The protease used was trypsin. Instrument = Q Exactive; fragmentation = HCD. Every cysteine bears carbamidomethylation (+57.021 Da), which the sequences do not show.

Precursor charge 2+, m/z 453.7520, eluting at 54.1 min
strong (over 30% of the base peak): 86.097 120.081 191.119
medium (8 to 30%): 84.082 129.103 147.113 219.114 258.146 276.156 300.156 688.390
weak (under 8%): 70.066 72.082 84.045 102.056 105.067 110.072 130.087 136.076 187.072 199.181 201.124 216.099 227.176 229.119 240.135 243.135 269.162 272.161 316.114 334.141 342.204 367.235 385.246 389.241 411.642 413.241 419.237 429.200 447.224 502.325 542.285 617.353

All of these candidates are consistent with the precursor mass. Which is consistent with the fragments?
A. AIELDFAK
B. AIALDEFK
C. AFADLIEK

The answer is C. b and y ions matched to peaks: 2 for A, 1 for B and 7 for C.

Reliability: very high, 99%
Peak labels:
y(1) 147.113
y(2) 276.156
y(3) 389.241
y(4) 502.325
y(5) 617.353
y(6) 688.390
b(2) 219.114
y(1)-H2O 129.103
y(1)-NH3 130.087
y(2)-H2O 258.146
a(2) 191.119
internal AD 187.072
internal LI-CO 199.181
internal DL-CO 201.124
internal LI 227.176
internal DL 229.119
internal IE 243.135
internal ADL 300.156
internal FAD 334.141
internal DLI 342.204
internal ADLI 413.241
internal FADL 447.224
immonium E-H2O 84.045
immonium K-NH3 84.082
immonium L/I 86.097
immonium E 102.056
immonium F 120.081